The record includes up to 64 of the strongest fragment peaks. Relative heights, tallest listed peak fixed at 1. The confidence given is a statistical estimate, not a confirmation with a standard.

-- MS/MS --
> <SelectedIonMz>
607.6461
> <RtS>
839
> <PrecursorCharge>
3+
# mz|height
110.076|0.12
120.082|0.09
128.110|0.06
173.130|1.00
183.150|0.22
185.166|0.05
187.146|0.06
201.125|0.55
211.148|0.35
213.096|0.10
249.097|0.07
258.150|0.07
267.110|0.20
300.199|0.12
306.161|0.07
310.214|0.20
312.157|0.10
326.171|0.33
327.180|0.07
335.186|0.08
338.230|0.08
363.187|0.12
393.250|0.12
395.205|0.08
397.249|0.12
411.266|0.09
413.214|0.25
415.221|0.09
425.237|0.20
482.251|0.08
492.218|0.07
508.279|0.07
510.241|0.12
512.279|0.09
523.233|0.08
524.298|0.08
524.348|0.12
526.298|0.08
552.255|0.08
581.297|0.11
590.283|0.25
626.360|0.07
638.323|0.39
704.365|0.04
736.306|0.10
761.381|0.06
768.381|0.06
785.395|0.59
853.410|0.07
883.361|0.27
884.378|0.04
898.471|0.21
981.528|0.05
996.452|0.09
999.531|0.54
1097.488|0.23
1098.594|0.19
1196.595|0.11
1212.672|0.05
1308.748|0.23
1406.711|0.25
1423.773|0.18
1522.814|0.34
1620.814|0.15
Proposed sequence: SLVDPLVTLFGS(ph)VHEK
Assignment confidence: 99%
Mods: phosphorylation on S12 | Chemical formula: C80H130N19O27P | Calculated mass: 1819.9121 Da | Share of listed intensity explained: 70% | Observed mass: 1819.916 Da
Fragment ions: 413.214 = y3 | 736.306 = y6 | 883.361 = y7 | 996.452 = y8 | 1097.488 = y9 | 1196.595 = y10 | 1406.711 = y12 | 761.381 = y13(2+) | 1620.814 = y14 | 201.125 = b2 | 415.221 = b4 | 512.279 = b5 | 258.150 = y2-H2O | 395.205 = y3-H2O | 581.297 = y5-H3PO4 | 638.323 = y6-H3PO4 | 785.395 = y7-H3PO4 | 898.471 = y8-H3PO4 | 999.531 = y9-H3PO4 | 1098.594 = y10-H3PO4 | 590.283 = y10-NH3(2+) | 1308.748 = y12-H3PO4 | 1423.773 = y13-H3PO4 | 1522.814 = y14-H3PO4 | 173.130 = a2 | 267.110 = internal-HE | 310.214 = internal-PLV | 312.157 = internal-VDP | 326.171 = internal-DPL | 524.348 = internal-PLVTL | 120.082 = Imm-F

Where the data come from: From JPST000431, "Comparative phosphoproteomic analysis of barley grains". Sample details: organism: Hordeum vulgare; material: seed embryo; extract: phosphopeptide enrichment (HAMMOC). The protease here was trypsin. Recorded on TripleTOF 5600.